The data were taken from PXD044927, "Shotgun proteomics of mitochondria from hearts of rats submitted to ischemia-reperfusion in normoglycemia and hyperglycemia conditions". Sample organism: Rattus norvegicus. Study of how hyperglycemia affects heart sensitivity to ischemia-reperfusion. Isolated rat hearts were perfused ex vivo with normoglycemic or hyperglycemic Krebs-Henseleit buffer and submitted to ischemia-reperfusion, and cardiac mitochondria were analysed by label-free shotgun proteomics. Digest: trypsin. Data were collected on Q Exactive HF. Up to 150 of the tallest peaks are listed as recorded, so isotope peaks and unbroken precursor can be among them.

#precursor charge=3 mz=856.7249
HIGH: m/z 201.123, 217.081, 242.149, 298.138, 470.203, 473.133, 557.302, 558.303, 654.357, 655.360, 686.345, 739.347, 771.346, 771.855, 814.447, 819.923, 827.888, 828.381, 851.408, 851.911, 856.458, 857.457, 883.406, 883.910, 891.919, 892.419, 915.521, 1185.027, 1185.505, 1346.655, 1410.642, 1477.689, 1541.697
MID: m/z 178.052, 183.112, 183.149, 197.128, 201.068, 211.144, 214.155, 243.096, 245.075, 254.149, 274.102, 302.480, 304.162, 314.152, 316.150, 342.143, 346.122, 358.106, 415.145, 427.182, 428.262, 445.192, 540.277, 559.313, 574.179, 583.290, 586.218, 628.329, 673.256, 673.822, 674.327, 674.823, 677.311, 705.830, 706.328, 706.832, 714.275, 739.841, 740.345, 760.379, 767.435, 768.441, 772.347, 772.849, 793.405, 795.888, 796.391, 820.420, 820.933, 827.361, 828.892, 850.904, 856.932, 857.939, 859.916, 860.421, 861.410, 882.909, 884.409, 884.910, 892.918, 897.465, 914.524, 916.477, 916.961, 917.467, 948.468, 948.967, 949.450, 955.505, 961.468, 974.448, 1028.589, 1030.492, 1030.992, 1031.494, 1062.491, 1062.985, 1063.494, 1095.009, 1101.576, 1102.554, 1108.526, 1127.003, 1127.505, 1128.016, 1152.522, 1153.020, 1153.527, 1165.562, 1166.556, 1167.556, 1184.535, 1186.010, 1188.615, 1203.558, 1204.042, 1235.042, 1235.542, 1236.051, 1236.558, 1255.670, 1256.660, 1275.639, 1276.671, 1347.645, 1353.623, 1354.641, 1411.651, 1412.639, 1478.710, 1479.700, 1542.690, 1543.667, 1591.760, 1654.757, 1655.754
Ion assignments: b2-H2O 183.112; b2 201.123; int. PGV 254.149; b3-H2O 298.138; y2 304.162; b3 316.150; int. TDE 346.122; b4-H2O 427.182; b4 445.192; int. C[Nethylmaleimide]IQ 470.203; int. DEC[Nethylmaleimide] 473.133; y5-NH3 540.277; y5 557.302; y5 iso1 558.303; int. TDEC[Nethylmaleimide] 574.179; y10 2+ 583.290; int. DEC[Nethylmaleimide]I 586.218; b5 673.256; y12 2+ 677.311; y6 686.345; y13 2+ 705.830; y13 2+ iso1 706.328; y13 2+ iso2 706.832; y14-CH4SO 2+ 739.347; y14 2+ 771.346; y14 2+ iso1 771.855; y15-CH4SO 2+ 795.888; y15-CH4SO 2+ iso1 796.391; y7 814.447; y15 2+ 827.888; y16-CH4SO 2+ 859.916; y16-CH4SO 2+ iso1 860.421; y16-H2O 2+ 882.909; y16-NH3 2+ 883.406; y16-NH3 2+ iso1 883.910; y16-NH3 2+ iso2 884.409; y16-NH3 2+ iso3 884.910; y16 2+ 891.919; y16 2+ iso1 892.419; y16 2+ iso2 892.918; y17 2+ 948.468; y17 2+ iso1 948.967; y8 961.468; y18-CH4SO 2+ 1030.492; y18-CH4SO 2+ iso1 1030.992; y18-CH4SO 2+ iso2 1031.494; y18 2+ 1062.491; y18 2+ iso1 1062.985; y18 2+ iso2 1063.494; y19-CH4SO 2+ 1095.009; y9 1108.526; y19 2+ 1127.003; y19 2+ iso1 1127.505; y19 2+ iso2 1128.016; y20-CH4SO 2+ 1152.522; y20-CH4SO 2+ iso1 1153.020; y20-CH4SO 2+ iso2 1153.527; y10 1165.562; y10 iso1 1166.556; y10 iso2 1167.556; y20 2+ 1184.535; y20 2+ iso1 1185.027; y21 2+ 1235.042; y21 2+ iso1 1235.542; y21 2+ iso2 1236.051; y21 2+ iso3 1236.558; y13-CH4SO 1346.655; y12 1353.623; y13 1410.642; y13 iso1 1411.651; y14-CH4SO 1477.689; y14 1541.697; y14 iso1 1542.690; y15 1654.757; y15 iso1 1655.754
Ranking:
1. VTDEC[Nethylmaleimide]IQIMGGMGFM[Oxidation]KEPGVER (confidence 0.99)
Mods: N-ethylmaleimide on C5 and oxidation on M15
Theoretical neutral mass: 2567.1528 Da
Precursor error: +0.0 ppm
Explained intensity: 57%
Bonds covered: 17 of 21
Protein match: Very long-chain specific acyl-CoA dehydrogenase, mitochondrial (Acadvl, P45953)
Position in protein: 429-450
Organism: Rattus norvegicus
Measured neutral mass: 2567.153 Da